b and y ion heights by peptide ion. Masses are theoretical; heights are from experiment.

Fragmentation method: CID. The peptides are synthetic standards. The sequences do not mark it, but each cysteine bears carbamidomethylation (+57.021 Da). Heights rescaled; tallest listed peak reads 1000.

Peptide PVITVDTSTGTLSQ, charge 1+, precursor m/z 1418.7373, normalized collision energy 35
411.260, 28 "b4";
448.240, 15 "y4";
505.262, 12 "y5";
510.329, 37 "b5";
606.309, 36 "y6";
625.356, 186 "b6";
693.341, 49 "y7";
726.403, 151 "b7";
794.389, 141 "y8";
813.435, 136 "b8";
909.416, 172 "y9";
914.483, 87 "b9";
971.504, 250 "b10";
1008.484, 52 "y10";
1072.552, 321 "b11";
1109.532, 93 "y11";
1185.636, 460 "b12";
1222.616, 42 "y12";
1272.668, 1000 "b13";
1321.685, 9 "y13"

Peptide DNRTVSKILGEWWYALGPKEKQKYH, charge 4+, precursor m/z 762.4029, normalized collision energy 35
224.121, 2 "y3++";
230.077, 1 "b2";
235.134, 4 "y5+++";
244.117, 2 "b4++";
278.149, 1 "y6+++";
288.150, 2 "y4++";
293.651, 5 "b5++";
305.507, 2 "b8+++";
319.140, 55 "y2";
337.167, 5 "b6++";
343.201, 3 "b9+++";
352.198, 4 "y5++";
353.198, 4 "y8+++";
362.208, 3 "b10+++";
372.205, 8 "y9+++";
386.178, 36 "b3";
401.214, 21 "b7++";
405.223, 4 "b11+++";
416.719, 6 "y6++";
447.235, 22 "y3";
467.249, 7 "b12+++";
480.767, 8 "y7++";
487.226, 28 "b4";
514.298, 80 "b9++";
529.276, 51 "b13+++";
529.293, 51 "y8++";
542.809, 56 "b10++";
575.294, 36 "y4";
586.294, 144 "b5";
607.309, 52 "b15+++";
607.330, 52 "b11++";
614.346, 39 "y10++";
645.004, 26 "b16+++";
649.864, 60 "y11++";
664.011, 15 "b17+++";
673.326, 126 "b6";
696.362, 24 "b18+++";
700.370, 123 "b12++";
703.389, 46 "y5";
711.702, 27 "y17+++";
731.396, 151 "y12++";
739.060, 21 "b19+++";
749.397, 18 "y18+++";
793.410, 61 "b13++";
801.421, 216 "b7";
824.773, 306 "b21+++";
832.431, 32 "y6";
867.459, 51 "b22+++";
874.941, 28 "b14++";
887.811, 29 "y22+++";
910.460, 307 "b15++";
914.505, 89 "b8";
917.475, 394 "y14++";
939.845, 13 "y23+++";
960.526, 51 "y7";
964.512, 276 "b24+++";
967.002, 49 "b16++";
977.859, 15 "y24+++";
981.997, 106 "y15++";
995.513, 23 "b17++";
1010.507, 1000 "y16++";
1027.589, 23 "b9";
1044.039, 11 "b18++";
1057.579, 65 "y8";
1067.049, 657 "y17++";
1084.611, 11 "b10";
1108.087, 11 "b19++";
1114.600, 70 "y9";
1123.591, 125 "y18++";
1172.608, 12 "b20++";
1187.639, 5 "y19++";
1213.654, 17 "b11";
1227.684, 19 "y10";
1231.155, 5 "y20++";
1236.655, 21 "b21++";
1280.689, 6 "y21++";
1298.722, 15 "y11";
1300.685, 13 "b22++";
1364.732, 1 "b23++";
1399.733, 3 "b12";
1409.264, 1 "y23++";
1461.785, 7 "y12";
1585.812, 1 "b13";
1647.864, 1 "y13";
1748.875, 1 "b14";
1819.913, 1 "b15";
1833.943, 1 "y14";
1932.997, 1 "b16";
1962.986, 1 "y15";
1990.018, 1 "b17"

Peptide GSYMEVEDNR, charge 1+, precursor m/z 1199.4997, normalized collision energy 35
404.189, 271 "y3";
533.231, 162 "y4";
568.207, 47 "b5";
632.300, 1000 "y5";
667.276, 78 "b6";
761.342, 256 "y6";
796.318, 58 "b7";
892.383, 261 "y7";
911.345, 197 "b8";
1025.388, 120 "b9";
1055.446, 646 "y8";
1142.478, 50 "y9"

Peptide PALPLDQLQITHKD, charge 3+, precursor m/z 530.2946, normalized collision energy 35
169.097, 134 "b2";
200.103, 3 "y3++";
250.627, 8 "y4++";
262.140, 57 "y2";
282.181, 175 "b3";
307.169, 14 "y5++";
371.198, 35 "y6++";
379.234, 98 "b4";
399.199, 76 "y3";
427.740, 42 "y7++";
491.769, 113 "y8++";
492.318, 152 "b5";
500.246, 166 "y4";
549.283, 43 "y9++";
605.825, 34 "y10++";
607.345, 110 "b6";
613.330, 167 "y5";
654.351, 1000 "y11++";
664.372, 52 "b12++";
710.893, 991 "y12++";
728.420, 77 "b13++";
735.404, 159 "b7";
741.389, 111 "y6";
746.412, 350 "y13++";
848.488, 36 "b8";
854.473, 48 "y7";
976.546, 35 "b9";
982.532, 23 "y8";
1089.630, 4 "b10";
1097.559, 23 "y9";
1190.678, 4 "b11";
1210.643, 3 "y10";
1307.695, 3 "y11"

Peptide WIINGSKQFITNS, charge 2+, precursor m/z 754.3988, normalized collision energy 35
220.093, 19 "y2";
300.171, 223 "b2";
321.140, 204 "y3";
400.227, 18 "b7++";
413.255, 134 "b3";
419.227, 31 "y7++";
434.225, 66 "y4";
462.743, 10 "y8++";
464.256, 65 "b8++";
491.254, 20 "y9++";
527.298, 74 "b4";
548.275, 56 "y10++";
581.293, 95 "y5";
584.319, 98 "b5";
594.332, 164 "b10++";
604.817, 108 "y11++";
644.856, 330 "b11++";
661.359, 118 "y12++";
671.351, 146 "b6";
701.878, 1000 "b12++";
709.352, 269 "y6";
799.446, 74 "b7";
837.446, 80 "y7";
924.479, 57 "y8";
927.505, 131 "b8";
981.500, 175 "y9";
1074.573, 210 "b9";
1095.543, 212 "y10";
1187.657, 897 "b10";
1208.627, 231 "y11";
1288.705, 233 "b11";
1321.711, 1 "y12"

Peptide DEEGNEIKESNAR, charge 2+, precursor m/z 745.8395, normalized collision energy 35
245.077, 54 "b2";
246.156, 35 "y2";
352.688, 5 "y6++";
360.199, 62 "y3";
374.119, 41 "b3";
409.230, 15 "y7++";
431.141, 29 "b4";
447.231, 541 "y4";
458.206, 10 "b8++";
530.773, 72 "y9++";
545.184, 35 "b5";
559.283, 730 "y10++";
566.244, 5 "b10++";
576.274, 700 "y5";
623.805, 957 "y11++";
674.226, 302 "b6";
688.326, 1000 "y12++";
704.369, 950 "y6";
787.310, 127 "b7";
817.453, 669 "y7";
915.405, 28 "b8";
946.495, 236 "y8";
1044.448, 179 "b9";
1060.538, 83 "y9";
1117.560, 156 "y10";
1131.480, 18 "b10";
1245.523, 22 "b11";
1246.602, 79 "y11";
1316.560, 23 "b12"

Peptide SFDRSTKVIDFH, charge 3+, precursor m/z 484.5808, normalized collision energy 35
156.077, 145 "y1";
235.108, 56 "b2";
266.132, 2 "y4++";
297.138, 2 "b5++";
303.145, 771 "y2";
315.666, 28 "y5++";
350.135, 61 "b3";
379.713, 15 "y6++";
411.709, 71 "b7++";
418.172, 116 "y3";
430.237, 13 "y7++";
461.243, 380 "b8++";
473.753, 11 "y8++";
506.236, 24 "b4";
517.785, 50 "b9++";
531.256, 253 "y4";
551.804, 192 "y9++";
575.299, 1000 "b10++";
593.268, 26 "b5";
609.317, 129 "y10++";
630.325, 214 "y5";
648.833, 140 "b11++";
682.852, 15 "y11++";
694.315, 155 "b6";
758.420, 13 "y6";
822.410, 126 "b7";
859.467, 1 "y7";
921.479, 10 "b8";
946.499, 1 "y8";
1034.563, 2 "b9";
1149.590, 1 "b10"

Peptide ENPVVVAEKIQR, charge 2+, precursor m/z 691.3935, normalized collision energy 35
244.093, 35 "b2";
303.178, 36 "y2";
341.146, 11 "b3";
372.722, 3 "y6++";
416.262, 105 "y3";
422.256, 106 "y7++";
440.214, 73 "b4";
471.790, 52 "y8++";
483.766, 4 "b9++";
521.324, 71 "y9++";
539.282, 92 "b5";
540.308, 27 "b10++";
544.357, 142 "y4";
569.851, 1000 "y10++";
604.338, 12 "b11++";
626.872, 90 "y11++";
638.351, 79 "b6";
673.399, 217 "y5";
709.388, 21 "b7";
744.436, 361 "y6";
838.430, 55 "b8";
843.505, 485 "y7";
942.573, 314 "y8";
966.525, 15 "b9";
1041.641, 39 "y9";
1079.609, 22 "b10";
1138.694, 95 "y10";
1207.668, 33 "b11"

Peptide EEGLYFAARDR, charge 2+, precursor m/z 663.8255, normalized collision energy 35
259.092, 15 "b2";
290.146, 38 "y2";
294.664, 2 "y5++";
316.114, 28 "b3";
368.198, 35 "y6++";
429.198, 44 "b4";
446.247, 16 "y3";
449.730, 71 "y7++";
506.272, 47 "y8++";
517.284, 38 "y4";
519.256, 25 "b9++";
534.783, 1000 "y9++";
576.770, 20 "b10++";
588.321, 44 "y5";
592.261, 33 "b5";
599.304, 452 "y10++";
735.390, 46 "y6";
739.330, 9 "b6";
810.367, 10 "b7";
881.404, 226 "b8";
898.453, 39 "y7";
1011.537, 6 "y8";
1037.505, 62 "b9";
1068.558, 8 "y9";
1152.532, 533 "b10";
1197.601, 3 "y10"

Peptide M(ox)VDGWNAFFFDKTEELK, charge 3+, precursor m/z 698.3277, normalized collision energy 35
247.111, 409 "b2";
260.197, 315 "y2";
310.169, 10 "y5++";
362.138, 312 "b3";
374.216, 242 "y6++";
389.239, 56 "y3";
419.159, 85 "b4";
431.729, 40 "y7++";
505.264, 251 "y8++";
518.282, 53 "y4";
578.798, 289 "y9++";
605.239, 137 "b5";
619.330, 146 "y5";
687.851, 498 "y11++";
719.282, 62 "b6";
737.827, 83 "b12++";
744.872, 892 "y12++";
747.425, 177 "y6";
788.350, 16 "b13++";
790.319, 109 "b7";
837.912, 807 "y13++";
852.872, 56 "b14++";
862.452, 102 "y7";
917.393, 338 "b15++";
937.387, 73 "b8";
973.470, 1000 "y16++";
973.935, 1000 "b16++";
1009.520, 187 "y8";
1084.456, 35 "b9";
1156.589, 169 "y9";
1231.524, 21 "b10";
1303.657, 68 "y10";
1346.551, 61 "b11";
1374.694, 11 "y11";
1474.646, 15 "b12";
1575.694, 1 "b13";
1704.736, 2 "b14"

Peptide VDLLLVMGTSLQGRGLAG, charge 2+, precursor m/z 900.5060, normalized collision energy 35
317.182, 18 "y4";
328.187, 13 "b3";
441.271, 36 "b4";
473.283, 49 "y5";
480.267, 25 "y10++";
508.778, 17 "y11++";
530.305, 249 "y6";
554.355, 197 "b5";
574.298, 31 "y12++";
623.832, 38 "y13++";
653.423, 98 "b6";
658.363, 95 "y7";
680.374, 59 "y14++";
742.419, 149 "b14++";
770.929, 403 "b15++";
771.447, 346 "y8";
784.464, 155 "b7";
793.458, 56 "y16++";
827.471, 909 "b16++";
841.485, 188 "b8";
850.972, 64 "y17++";
858.479, 159 "y9";
862.990, 1000 "b17++";
942.533, 104 "b9";
959.527, 94 "y10";
1016.548, 130 "y11";
1029.565, 41 "b10";
1142.649, 46 "b11";
1147.589, 142 "y12";
1246.657, 120 "y13";
1270.708, 135 "b12";
1327.729, 27 "b13";
1359.741, 28 "y14";
1472.825, 21 "y15";
1483.830, 76 "b14";
1540.852, 55 "b15";
1653.936, 8 "b16"

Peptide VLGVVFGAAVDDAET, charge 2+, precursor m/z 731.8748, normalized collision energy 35
213.160, 14 "b2";
249.108, 20 "y2";
270.181, 37 "b3";
320.145, 9 "y3";
369.250, 158 "b4";
435.172, 18 "y4";
468.318, 343 "b5";
550.199, 177 "y5";
615.386, 438 "b6";
649.268, 232 "y6";
672.408, 1000 "b7";
720.305, 193 "y7";
743.445, 349 "b8";
791.342, 40 "y8";
814.482, 304 "b9";
848.363, 136 "y9";
913.551, 441 "b10";
995.432, 344 "y10";
1028.578, 83 "b11";
1094.500, 112 "y11";
1143.604, 54 "b12";
1193.568, 7 "y12";
1214.642, 155 "b13";
1250.590, 9 "y13";
1343.684, 120 "b14";
1363.674, 3 "y14"

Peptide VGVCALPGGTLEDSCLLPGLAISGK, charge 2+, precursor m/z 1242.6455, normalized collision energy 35
404.250, 34 "y4";
416.196, 13 "b4";
475.287, 78 "y5";
487.233, 25 "b5";
588.372, 15 "y6";
600.317, 201 "b6";
608.342, 2 "y12++";
645.393, 35 "y7";
697.370, 12 "b7";
730.377, 4 "y14++";
742.446, 1000 "y8";
754.392, 14 "b8";
811.413, 12 "b9";
837.443, 12 "y16++";
855.530, 150 "y9";
894.464, 21 "y18++";
912.461, 16 "b10";
968.614, 52 "y10";
1025.545, 26 "b11";
1128.645, 39 "y11";
1154.587, 38 "b12";
1164.601, 1 "y23++";
1215.677, 121 "y12";
1269.614, 33 "b13";
1330.703, 76 "y13";
1356.646, 20 "b14";
1459.746, 70 "y14";
1516.677, 8 "b15";
1572.830, 48 "y15";
1629.761, 49 "b16";
1673.878, 26 "y16";
1730.899, 31 "y17";
1742.845, 226 "b17";
1787.921, 27 "y18";
1839.898, 7 "b18";
1884.974, 453 "y19";
1896.919, 2 "b19";
1998.058, 18 "y20"

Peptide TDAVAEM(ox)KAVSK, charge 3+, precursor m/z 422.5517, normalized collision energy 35
147.113, 20 "y1";
167.110, 2 "y3++";
217.082, 143 "b2";
234.145, 8 "y2";
288.119, 49 "b3";
333.213, 14 "y3";
340.194, 58 "y6++";
387.187, 55 "b4";
404.250, 98 "y4";
404.715, 98 "y7++";
440.234, 303 "y8++";
458.225, 24 "b5";
467.221, 12 "b9++";
489.768, 289 "y9++";
525.287, 1000 "y10++";
532.345, 16 "y5";
560.271, 52 "b11++";
582.800, 248 "y11++";
587.267, 12 "b6";
679.381, 20 "y6";
734.303, 1 "b7";
808.423, 3 "y7";
862.398, 1 "b8";
879.460, 5 "y8";
933.435, 1 "b9"